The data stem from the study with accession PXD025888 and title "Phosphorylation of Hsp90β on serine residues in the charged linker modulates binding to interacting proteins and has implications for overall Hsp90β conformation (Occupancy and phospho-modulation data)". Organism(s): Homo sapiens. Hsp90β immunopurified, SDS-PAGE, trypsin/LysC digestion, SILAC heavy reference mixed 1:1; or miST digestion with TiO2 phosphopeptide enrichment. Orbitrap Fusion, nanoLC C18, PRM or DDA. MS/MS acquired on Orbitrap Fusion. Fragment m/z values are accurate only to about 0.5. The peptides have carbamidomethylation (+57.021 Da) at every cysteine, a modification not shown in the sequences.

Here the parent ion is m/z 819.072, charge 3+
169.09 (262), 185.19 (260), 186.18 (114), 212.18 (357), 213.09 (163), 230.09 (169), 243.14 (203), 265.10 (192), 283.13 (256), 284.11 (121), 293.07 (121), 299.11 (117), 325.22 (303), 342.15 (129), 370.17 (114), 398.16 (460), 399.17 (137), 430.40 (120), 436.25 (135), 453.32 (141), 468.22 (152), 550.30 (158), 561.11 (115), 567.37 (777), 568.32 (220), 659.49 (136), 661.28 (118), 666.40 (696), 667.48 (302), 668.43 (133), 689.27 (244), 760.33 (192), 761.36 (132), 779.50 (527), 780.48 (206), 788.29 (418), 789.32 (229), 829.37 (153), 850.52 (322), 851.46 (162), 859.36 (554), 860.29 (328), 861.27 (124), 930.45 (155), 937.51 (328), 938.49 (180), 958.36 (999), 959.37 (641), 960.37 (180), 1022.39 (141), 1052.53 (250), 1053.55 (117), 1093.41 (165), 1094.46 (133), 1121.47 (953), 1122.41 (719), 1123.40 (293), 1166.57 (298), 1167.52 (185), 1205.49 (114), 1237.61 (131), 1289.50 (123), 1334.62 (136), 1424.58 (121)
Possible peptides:
1. YESGDHVAVYPANDSALVNQLGK[+8.0142]	almost certain, 99%
Chemical formula: C101[13C]6H163N27[15N]2O37
Explained intensity: 71%
Cleavages seen: 17 of 22
Protein: NADPH--cytochrome P450 reductase (POR, P16435)
Position in protein: 314-336
Species: Homo sapiens
Precursor neutral mass: 2454.194 Da
Peak identities: 212.18: y(2), 325.22: y(3), 453.32: y(4), 567.37: y(5), 666.40: y(6), 779.50: y(7), 850.52: y(8), 937.51: y(9), 1052.53: y(10), 1166.57: y(11), 1237.61: y(12), 1334.62: y(13), 293.07: b(2), 689.27: b(6), 788.29: b(7), 859.36: b(8), 430.40: b(8) 2+, 958.36: b(9), 1121.47: b(10), 1289.50: b(12), 436.25: y(4)-NH3, 550.30: y(5)-NH3, 265.10: a(2), 661.28: a(6), 930.45: a(9), 568.32: y(5) isotope, 667.48: y(6) isotope, 780.48: y(7) isotope, 789.32: b(7) isotope, 851.46: y(8) isotope, 860.29: b(8) isotope, 938.49: y(9) isotope, 959.37: b(9) isotope, 1053.55: y(10) isotope, 1122.41: b(10) isotope, 1167.52: y(11) isotope